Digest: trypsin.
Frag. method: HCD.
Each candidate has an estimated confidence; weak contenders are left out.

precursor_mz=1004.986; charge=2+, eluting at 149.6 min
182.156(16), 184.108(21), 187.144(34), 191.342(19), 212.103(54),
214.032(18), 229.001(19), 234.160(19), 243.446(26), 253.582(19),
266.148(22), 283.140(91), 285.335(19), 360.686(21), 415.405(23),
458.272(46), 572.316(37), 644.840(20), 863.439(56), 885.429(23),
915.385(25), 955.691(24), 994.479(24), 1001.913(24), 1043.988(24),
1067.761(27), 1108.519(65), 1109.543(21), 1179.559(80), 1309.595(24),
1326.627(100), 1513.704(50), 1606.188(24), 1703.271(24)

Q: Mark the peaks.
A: 458.272 = y_4, 572.316 = y_5 +N, 863.439 = y_7 +YQ, 994.479 = y_8 +M, 1108.519 = y_9 +N, 1179.559 = y_10 +A, 1326.627 = y_11 +F, 1309.595 = b_11, 187.144 = a_2, 184.108 = internal PN-CO, 212.103 = internal PN, 283.140 = internal PNA

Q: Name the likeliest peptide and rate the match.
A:
  TLPNAWFANMYQNPVSR | 99%

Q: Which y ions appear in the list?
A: y4, y5, y7, y8, y9, y10 and y11.